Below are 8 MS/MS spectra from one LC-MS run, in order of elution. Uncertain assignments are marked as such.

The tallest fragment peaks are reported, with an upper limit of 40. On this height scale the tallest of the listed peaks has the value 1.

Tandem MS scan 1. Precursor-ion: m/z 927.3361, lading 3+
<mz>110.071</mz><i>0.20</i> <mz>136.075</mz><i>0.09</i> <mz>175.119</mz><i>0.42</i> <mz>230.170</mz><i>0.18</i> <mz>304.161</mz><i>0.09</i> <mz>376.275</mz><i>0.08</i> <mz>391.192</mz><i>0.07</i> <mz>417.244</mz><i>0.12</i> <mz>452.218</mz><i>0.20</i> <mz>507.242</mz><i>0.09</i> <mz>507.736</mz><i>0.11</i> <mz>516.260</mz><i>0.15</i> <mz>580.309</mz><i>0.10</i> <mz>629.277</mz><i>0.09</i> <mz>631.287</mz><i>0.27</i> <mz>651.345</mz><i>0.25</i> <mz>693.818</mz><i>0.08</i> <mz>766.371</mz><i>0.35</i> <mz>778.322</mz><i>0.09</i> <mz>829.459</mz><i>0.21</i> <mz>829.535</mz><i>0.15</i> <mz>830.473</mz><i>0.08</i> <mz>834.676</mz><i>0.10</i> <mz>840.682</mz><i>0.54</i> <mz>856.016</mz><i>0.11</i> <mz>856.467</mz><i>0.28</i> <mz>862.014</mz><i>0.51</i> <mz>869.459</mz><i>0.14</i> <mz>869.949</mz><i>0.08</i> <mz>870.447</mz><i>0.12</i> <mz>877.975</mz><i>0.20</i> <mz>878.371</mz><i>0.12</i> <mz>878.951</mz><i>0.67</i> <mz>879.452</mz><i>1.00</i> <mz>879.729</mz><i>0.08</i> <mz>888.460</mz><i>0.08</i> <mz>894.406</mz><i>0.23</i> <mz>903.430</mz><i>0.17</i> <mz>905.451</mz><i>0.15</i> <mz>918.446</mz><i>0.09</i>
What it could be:
1. (+229.16)-GNDDM(+15.99)YS(+79.97)DS(+79.97)DEDQHDAYLER [55%]
2. (+229.16)-GNDDM(+15.99)Y(+79.97)S(+79.97)DSDEDQHDAYLER [25%]
3. (+229.16)-GNDDM(+15.99)Y(+79.97)SDS(+79.97)DEDQHDAYLER [20%]
The doubt is over which residue is modified.
Annotated peaks (top candidate):
110.071,Imm-H
136.075,Imm-Y
175.119,y1
230.170,whole tag
304.161,y2
417.244,y3
452.218,y7^2
507.242,y8-H2O^2
507.736,y8-NH3^2
516.260,b3
580.309,y4
629.277,y10-H2O^2
631.287,b4
651.345,y5
766.371,y6
778.322,b5
903.430,y7

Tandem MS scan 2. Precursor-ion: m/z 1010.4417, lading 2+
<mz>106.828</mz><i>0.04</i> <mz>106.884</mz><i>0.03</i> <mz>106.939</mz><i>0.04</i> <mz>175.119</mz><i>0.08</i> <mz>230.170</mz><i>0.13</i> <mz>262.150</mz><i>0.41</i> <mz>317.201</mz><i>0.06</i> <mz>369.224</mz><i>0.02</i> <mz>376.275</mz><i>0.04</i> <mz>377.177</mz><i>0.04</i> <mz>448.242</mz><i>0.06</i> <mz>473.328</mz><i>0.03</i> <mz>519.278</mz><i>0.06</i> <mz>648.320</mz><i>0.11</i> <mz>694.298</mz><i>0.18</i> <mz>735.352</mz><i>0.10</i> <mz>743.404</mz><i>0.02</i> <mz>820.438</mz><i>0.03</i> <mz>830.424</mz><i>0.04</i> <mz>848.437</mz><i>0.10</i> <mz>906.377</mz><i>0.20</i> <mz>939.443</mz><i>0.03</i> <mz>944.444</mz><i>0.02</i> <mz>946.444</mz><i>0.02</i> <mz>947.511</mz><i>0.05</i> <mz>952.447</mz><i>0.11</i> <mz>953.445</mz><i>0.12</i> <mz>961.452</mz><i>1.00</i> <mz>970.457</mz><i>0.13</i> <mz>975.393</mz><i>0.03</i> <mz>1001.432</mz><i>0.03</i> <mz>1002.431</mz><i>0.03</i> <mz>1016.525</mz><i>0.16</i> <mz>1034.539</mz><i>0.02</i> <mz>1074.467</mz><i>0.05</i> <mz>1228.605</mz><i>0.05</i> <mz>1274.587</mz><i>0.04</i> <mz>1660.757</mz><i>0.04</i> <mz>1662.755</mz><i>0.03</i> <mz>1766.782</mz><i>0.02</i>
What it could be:
1. (+229.16)-SMAESIVS(+79.97)PDSTEDSR [99%]
Annotated peaks:
175.119,y1
230.170,whole tag
262.150,y2
317.201,b1
377.177,y3
448.242,b2
519.278,b3
648.320,b4
694.298,y6
735.352,b5
820.438,a6
830.424,b6-H2O
848.437,b6
906.377,y8
947.511,b7
961.452,parent-H3PO4^2
975.393,y9-H3PO4
1001.432,parent-H2O^2
1016.525,b8-H3PO4
1074.467,y10-H3PO4
1228.605,b10-H3PO4
1274.587,y12-H3PO4
1660.757,b14-H3PO4

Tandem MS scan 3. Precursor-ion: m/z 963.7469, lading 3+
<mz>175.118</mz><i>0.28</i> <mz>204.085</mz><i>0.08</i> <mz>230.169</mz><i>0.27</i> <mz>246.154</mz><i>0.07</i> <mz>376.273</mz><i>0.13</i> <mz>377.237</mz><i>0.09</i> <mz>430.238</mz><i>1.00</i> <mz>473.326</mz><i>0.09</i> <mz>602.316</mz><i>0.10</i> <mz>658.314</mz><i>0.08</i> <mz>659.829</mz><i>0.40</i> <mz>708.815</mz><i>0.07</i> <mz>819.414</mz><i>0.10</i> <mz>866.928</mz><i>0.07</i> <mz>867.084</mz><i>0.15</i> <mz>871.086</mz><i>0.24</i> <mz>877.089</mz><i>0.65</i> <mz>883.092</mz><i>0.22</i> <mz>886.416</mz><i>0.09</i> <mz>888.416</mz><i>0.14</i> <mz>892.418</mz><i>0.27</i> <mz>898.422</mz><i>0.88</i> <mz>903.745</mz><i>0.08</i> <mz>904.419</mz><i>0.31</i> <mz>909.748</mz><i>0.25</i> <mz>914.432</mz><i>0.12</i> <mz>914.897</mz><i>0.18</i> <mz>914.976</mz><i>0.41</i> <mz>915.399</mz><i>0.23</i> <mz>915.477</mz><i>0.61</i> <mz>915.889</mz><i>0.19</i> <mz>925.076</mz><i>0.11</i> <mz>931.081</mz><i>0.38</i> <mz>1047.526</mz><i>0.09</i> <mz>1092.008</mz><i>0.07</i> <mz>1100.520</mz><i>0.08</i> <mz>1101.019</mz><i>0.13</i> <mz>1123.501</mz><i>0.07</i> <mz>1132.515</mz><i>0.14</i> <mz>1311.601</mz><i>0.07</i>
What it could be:
1. (+229.16)-FQS(+79.97)TGSLDRDPSEM(+15.99)ELSSS(+79.97)PSAR [40%]
2. (+229.16)-FQSTGS(+79.97)LDRDPSEM(+15.99)ELSSS(+79.97)PSAR [15%]
3. (+229.16)-FQST(+79.97)GSLDRDPSEM(+15.99)ELSSS(+79.97)PSAR [10%]
4. (+229.16)-FQS(+79.97)TGSLDRDPSEM(+15.99)ELS(+79.97)SSPSAR [5%]
The doubt is over which residue is modified.
Annotated peaks (top candidate):
175.118,y1
230.169,whole tag
246.154,y2
377.237,b1
430.238,y4
602.316,b9-H3PO4^2
659.829,b10-H3PO4^2
708.815,b10^2
819.414,b6-H3PO4
931.081,parent-H3PO4^3
1047.526,b8-H3PO4

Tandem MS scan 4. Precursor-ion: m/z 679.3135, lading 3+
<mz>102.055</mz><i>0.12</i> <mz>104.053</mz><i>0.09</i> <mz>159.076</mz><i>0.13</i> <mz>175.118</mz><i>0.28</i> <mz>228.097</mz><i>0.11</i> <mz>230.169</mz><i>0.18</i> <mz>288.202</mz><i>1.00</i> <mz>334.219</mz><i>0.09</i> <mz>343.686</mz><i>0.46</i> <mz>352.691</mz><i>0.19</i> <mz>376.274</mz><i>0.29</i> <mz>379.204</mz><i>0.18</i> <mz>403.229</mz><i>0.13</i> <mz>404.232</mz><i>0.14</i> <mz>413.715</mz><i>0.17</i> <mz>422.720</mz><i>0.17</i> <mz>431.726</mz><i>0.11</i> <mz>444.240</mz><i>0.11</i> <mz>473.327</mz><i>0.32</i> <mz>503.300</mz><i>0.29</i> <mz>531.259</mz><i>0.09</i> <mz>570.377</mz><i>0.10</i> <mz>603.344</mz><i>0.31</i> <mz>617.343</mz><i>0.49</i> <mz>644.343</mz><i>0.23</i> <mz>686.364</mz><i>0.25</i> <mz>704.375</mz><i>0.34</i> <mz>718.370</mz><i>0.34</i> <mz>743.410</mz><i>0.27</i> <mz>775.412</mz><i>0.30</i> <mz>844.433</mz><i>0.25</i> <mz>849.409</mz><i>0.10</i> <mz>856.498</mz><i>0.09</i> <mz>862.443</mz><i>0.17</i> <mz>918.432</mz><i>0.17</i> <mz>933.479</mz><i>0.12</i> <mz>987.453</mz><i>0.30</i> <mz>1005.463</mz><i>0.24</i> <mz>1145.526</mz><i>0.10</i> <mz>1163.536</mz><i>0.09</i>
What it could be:
1. (+229.16)-SSVNSASASS(+79.97)MDSLDIR [95%]
2. (+229.16)-SSVNSASAS(+79.97)SMDSLDIR [5%]
The doubt is over which residue is modified.
Annotated peaks (top candidate):
104.053,Imm-M
159.076,internal-SA
175.118,y1
230.169,whole tag
288.202,y2
403.229,y3
404.232,b2
503.300,b3
603.344,y5
617.343,b4
686.364,b5-H2O
704.375,b5
718.370,y6
775.412,b6
844.433,b7-H2O
849.409,y7
862.443,b7
918.432,y8-H3PO4
933.479,b8
1005.463,y9-H3PO4
1163.536,y11-H3PO4

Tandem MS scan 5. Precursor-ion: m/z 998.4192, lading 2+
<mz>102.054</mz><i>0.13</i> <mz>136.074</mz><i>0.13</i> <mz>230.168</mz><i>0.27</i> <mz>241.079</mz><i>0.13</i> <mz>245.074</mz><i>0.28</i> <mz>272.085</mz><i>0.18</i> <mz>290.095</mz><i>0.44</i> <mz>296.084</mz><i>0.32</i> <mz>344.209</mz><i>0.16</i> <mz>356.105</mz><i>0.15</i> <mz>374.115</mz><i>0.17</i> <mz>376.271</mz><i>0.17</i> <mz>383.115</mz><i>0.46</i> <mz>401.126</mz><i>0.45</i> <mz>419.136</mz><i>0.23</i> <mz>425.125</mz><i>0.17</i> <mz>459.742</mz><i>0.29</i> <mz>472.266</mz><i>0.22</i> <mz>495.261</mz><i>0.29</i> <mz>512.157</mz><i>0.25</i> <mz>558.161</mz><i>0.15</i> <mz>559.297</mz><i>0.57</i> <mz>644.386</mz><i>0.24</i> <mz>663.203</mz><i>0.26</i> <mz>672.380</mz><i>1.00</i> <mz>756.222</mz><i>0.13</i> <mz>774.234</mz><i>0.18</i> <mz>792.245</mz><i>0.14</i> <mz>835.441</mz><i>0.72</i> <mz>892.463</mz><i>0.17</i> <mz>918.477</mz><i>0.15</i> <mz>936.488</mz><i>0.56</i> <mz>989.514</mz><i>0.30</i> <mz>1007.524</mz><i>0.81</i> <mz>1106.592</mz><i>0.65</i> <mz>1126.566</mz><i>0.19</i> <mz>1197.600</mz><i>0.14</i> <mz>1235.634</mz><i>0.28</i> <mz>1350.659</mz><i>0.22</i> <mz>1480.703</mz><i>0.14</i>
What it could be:
1. (+229.16)-NQSIYTAVEDEESDS(+79.97) [55%]
2. (+229.16)-NQSIYTAVEDEES(+79.97)DS [40%]
The doubt is over which residue is modified.
Annotated peaks (top candidate):
102.054,Imm-E
136.074,Imm-Y
230.168,whole tag
245.074,internal-ED
290.095,y3-H3PO4
344.209,b1
356.105,internal-EDE-H2O
374.115,internal-EDE
419.136,y4-H3PO4
472.266,b2
559.297,b3
644.386,a4
663.203,y6-H3PO4
672.380,b4
792.245,y7-H3PO4
835.441,b5
918.477,b6-H2O
936.488,b6
989.514,b7-H2O
1007.524,b7
1106.592,b8
1235.634,b9
1350.659,b10

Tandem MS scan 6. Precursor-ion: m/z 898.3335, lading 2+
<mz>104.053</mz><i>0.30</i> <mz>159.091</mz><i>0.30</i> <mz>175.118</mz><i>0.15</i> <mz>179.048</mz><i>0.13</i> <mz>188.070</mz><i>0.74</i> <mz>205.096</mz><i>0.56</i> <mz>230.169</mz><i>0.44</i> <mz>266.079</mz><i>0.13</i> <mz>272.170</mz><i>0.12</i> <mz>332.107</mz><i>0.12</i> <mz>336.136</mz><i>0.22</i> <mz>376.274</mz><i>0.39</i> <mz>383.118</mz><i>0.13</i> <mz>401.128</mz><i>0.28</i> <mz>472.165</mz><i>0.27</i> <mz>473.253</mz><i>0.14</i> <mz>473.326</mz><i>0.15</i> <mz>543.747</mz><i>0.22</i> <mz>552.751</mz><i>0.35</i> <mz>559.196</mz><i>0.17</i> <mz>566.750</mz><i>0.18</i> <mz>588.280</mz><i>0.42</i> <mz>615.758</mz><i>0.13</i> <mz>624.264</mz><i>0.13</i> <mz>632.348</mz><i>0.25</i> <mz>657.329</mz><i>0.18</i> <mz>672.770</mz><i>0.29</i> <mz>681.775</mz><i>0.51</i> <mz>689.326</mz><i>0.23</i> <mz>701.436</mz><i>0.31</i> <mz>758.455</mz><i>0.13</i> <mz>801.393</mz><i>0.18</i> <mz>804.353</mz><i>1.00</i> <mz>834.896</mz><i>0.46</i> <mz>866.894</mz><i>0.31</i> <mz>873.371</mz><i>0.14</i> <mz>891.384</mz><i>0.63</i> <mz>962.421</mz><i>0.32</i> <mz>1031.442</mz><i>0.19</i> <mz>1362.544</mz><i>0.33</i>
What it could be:
1. (+229.16)-NEDTDSAS(+79.97)TDDMW [95%]
2. (+229.16)-NEDTDSAST(+79.97)DDMW [5%]
The doubt is over which residue is modified.
Annotated peaks (top candidate):
104.053,Imm-M
159.091,Imm-W
205.096,y1
230.169,whole tag
332.107,internal-DTD
336.136,y2
473.253,b2
588.280,b3
689.326,b4
804.353,b5
873.371,b6-H2O
891.384,b6
962.421,b7
1031.442,b8-H3PO4
1362.544,b11-H3PO4

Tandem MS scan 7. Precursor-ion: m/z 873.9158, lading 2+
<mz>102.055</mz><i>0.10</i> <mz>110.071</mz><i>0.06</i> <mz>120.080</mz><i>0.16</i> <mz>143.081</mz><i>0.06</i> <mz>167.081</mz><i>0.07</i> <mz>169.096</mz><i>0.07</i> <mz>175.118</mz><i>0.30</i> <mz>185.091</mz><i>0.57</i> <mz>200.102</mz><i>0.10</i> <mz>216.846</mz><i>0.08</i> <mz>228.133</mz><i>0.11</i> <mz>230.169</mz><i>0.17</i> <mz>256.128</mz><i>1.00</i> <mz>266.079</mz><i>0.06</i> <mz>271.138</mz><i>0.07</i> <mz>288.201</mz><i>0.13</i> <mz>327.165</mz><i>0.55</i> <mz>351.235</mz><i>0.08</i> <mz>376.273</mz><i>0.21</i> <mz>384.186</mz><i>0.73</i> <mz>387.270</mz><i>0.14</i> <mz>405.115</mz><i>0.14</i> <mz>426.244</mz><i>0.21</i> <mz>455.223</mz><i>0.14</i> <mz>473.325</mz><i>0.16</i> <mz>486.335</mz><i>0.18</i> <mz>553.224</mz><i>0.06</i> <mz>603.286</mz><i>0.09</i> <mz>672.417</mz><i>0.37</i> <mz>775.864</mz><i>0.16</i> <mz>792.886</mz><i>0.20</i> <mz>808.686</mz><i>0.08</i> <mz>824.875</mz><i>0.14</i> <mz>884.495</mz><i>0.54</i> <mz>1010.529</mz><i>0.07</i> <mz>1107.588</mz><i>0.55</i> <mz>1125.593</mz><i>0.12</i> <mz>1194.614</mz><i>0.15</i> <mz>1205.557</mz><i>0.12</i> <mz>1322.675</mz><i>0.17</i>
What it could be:
1. (+42.01)-AAAAGASPGS(+79.97)PDWVVLR [99%]
Annotated peaks:
143.081,internal-AA
167.081,b2-H2O
175.118,y1
185.091,b2
200.102,internal-AAG
228.133,a3
256.128,b3
271.138,internal-AAAG
288.201,y2
327.165,b4
384.186,b5
387.270,y3
455.223,b6
486.335,y4
603.286,y10^2
672.417,y5
884.495,y7
1010.529,y9-H3PO4
1107.588,y10-H3PO4
1194.614,y11-H3PO4
1205.557,y10
1322.675,y13-H3PO4

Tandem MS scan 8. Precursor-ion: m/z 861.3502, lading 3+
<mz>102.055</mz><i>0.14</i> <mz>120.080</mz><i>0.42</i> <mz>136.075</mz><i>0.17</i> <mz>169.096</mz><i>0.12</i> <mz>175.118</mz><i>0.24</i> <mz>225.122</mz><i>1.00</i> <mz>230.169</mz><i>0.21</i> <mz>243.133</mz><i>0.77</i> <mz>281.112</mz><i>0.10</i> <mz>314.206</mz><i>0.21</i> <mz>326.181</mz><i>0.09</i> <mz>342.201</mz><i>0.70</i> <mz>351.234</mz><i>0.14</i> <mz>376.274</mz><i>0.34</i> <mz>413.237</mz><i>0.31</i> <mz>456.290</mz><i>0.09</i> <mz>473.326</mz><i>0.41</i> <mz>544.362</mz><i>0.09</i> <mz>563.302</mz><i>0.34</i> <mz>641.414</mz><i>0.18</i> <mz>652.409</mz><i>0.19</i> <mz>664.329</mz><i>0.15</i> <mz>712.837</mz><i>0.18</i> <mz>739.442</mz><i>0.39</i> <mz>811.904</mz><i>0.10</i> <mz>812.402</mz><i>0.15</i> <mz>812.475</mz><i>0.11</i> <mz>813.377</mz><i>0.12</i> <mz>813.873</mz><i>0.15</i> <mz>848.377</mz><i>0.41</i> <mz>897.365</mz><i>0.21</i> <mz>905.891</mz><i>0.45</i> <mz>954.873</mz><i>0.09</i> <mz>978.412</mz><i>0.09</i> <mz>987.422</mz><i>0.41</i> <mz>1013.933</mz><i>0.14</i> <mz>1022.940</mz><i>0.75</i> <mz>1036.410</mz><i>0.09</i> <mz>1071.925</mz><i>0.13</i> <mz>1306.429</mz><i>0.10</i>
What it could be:
1. (+42.01)-SLVAYDS(+79.97)S(+79.97)DDSDRDDSPVLPAR [60%]
2. (+42.01)-SLVAYDS(+79.97)SDDS(+79.97)DRDDSPVLPAR [35%]
The doubt is over which residue is modified.
Annotated peaks (top candidate):
102.055,a1
136.075,Imm-Y
169.096,internal-PA
175.118,y1
225.122,b2-H2O
243.133,b2
314.206,a3
326.181,y3-NH3
342.201,b3
413.237,b4
456.290,y4
563.302,y10^2
652.409,y6
664.329,y12^2
712.837,y13-H2O^2
739.442,y7
813.873,y15-H3PO4^2
897.365,y16-H3PO4^2
954.873,y17-H3PO4^2
1036.410,y18-H3PO4^2
1071.925,y19-H3PO4^2

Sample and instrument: Derived from Danio rerio. Liver lysis in 8 M urea, trypsin digestion, TMT labelling and pooling, high-pH reverse-phase fractionation into 6 fractions, IMAC phosphopeptide enrichment; nanoLC (EASY-nLC 1000) Q Exactive Plus DDA, HCD. Conditions of this sample: material: liver; extract: IMAC phosphopeptide enrichment; tmt mix: wild type and elovl6 knockout livers. Cleavage enzyme: trypsin. MS2 spectra: HCD, acquired on Q Exactive Plus.